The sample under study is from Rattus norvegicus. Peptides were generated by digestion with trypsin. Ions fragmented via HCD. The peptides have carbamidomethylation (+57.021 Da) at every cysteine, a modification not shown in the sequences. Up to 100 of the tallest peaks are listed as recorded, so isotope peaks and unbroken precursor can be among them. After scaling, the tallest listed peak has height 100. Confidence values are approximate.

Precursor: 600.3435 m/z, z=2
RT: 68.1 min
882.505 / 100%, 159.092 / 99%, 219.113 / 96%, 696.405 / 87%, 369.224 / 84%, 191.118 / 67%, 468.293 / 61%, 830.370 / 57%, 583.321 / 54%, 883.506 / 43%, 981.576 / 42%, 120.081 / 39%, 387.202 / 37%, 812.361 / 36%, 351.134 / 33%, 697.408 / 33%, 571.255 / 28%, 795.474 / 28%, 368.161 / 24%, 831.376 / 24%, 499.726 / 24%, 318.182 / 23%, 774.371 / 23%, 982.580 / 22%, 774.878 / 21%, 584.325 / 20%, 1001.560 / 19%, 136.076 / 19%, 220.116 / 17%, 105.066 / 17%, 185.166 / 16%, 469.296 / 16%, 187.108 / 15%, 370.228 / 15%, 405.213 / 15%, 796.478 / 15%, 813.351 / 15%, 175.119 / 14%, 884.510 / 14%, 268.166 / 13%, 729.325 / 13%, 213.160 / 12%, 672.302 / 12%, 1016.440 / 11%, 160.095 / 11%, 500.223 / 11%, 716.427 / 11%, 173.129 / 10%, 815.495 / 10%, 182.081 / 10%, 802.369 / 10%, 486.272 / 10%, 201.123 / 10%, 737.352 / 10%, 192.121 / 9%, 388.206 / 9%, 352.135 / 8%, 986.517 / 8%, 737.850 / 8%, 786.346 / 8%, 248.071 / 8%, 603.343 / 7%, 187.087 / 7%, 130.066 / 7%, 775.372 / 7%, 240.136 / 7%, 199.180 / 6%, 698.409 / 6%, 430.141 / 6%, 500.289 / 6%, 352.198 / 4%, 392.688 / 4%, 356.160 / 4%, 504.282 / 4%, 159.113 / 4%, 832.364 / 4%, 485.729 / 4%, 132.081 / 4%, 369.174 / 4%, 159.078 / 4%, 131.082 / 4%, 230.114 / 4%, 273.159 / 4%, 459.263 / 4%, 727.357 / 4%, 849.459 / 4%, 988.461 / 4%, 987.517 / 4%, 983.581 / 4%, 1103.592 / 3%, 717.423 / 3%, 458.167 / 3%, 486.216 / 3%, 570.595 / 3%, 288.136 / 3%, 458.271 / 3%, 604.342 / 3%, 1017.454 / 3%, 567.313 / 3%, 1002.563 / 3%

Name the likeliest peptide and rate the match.
AFVSVLDVPPR
Conf.: 99%

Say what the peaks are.
120.081: imm F | 159.113: internal VS-CO | 175.119: y1+ | 185.166: internal VL-CO | 187.108: internal VS | 191.118: a2+ | 192.121: a2+ iso1 | 213.160: internal VL | 219.113: b2+ | 220.116: b2+ iso1 | 318.182: b3+ | 352.198: y3-NH3+ | 369.224: y3+ | 370.228: y3+ iso1 | 387.202: b4-H2O+ | 388.206: b4-H2O+ iso1 | 405.213: b4+ | 468.293: y4+ | 469.296: y4+ iso1 | 486.272: b5-H2O+ | 504.282: b5+ | 583.321: y5+ | 584.325: y5+ iso1 | 696.405: y6+ | 697.408: y6+ iso1 | 698.409: y6+ iso2 | 795.474: y7+ | 796.478: y7+ iso1 | 882.505: y8+ | 883.506: y8+ iso1 | 884.510: y8+ iso2 | 981.576: y9+ | 982.580: y9+ iso1 | 983.581: y9+ iso2

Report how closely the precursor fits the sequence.
m/z (calc) = 600.3428; error = +1.2 ppm.